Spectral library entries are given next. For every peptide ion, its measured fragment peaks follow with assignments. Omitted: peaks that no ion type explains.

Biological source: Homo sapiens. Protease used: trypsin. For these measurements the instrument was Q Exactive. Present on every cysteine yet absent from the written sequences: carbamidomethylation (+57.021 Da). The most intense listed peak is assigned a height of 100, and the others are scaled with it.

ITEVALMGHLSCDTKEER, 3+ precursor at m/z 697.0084
pico 102.056 intens. 16 imm(E), pico 110.072 intens. 22 imm(H), pico 143.117 intens. 6 int. VA-28, pico 171.113 intens. 7 int. VA, pico 175.120 intens. 47 y_1, pico 183.113 intens. 6 int. LS-18, pico 185.129 intens. 12 int. AL, pico 187.145 intens. 100 a_2,
pico 195.088 intens. 15 int. GH, pico 197.129 intens. 82 b_2-18, pico 201.124 intens. 19 int. LS, pico 203.103 intens. 21 int. TE-28, pico 213.088 intens. 7 int. TE-18, pico 215.140 intens. 74 b_2, pico 231.099 intens. 44 int. TE, pico 300.156 intens. 21 int. EVA,
pico 304.162 intens. 33 y_2, pico 326.130 intens. 9 int. MGH, pico 326.171 intens. 74 b_3-18, pico 330.165 intens. 26 int. TEV, pico 331.678 intens. 7 y_5(2+), pico 344.182 intens. 32 b_3, pico 401.205 intens. 22 int. TEVA, pico 433.205 intens. 7 y_3,
pico 439.213 intens. 15 int. LMGH, pico 443.250 intens. 7 b_4, pico 496.277 intens. 6 b_5-18, pico 514.291 intens. 8 b_5, pico 637.791 intens. 19 y_10(2+), pico 662.349 intens. 30 y_5, pico 666.306 intens. 31 y_11(2+), pico 691.333 intens. 6 precursor-17(3+),
pico 731.827 intens. 53 y_12(2+), pico 788.369 intens. 55 y_13(2+), pico 823.887 intens. 88 y_14(2+), pico 873.420 intens. 50 y_15(2+), pico 928.929 intens. 15 y_16-18(2+), pico 937.398 intens. 17 y_7, pico 937.943 intens. 65 y_16(2+), pico 988.463 intens. 57 y_17(2+),
pico 1024.441 intens. 61 y_8, pico 1137.519 intens. 30 y_9, pico 1331.613 intens. 25 y_11
Reliability: firm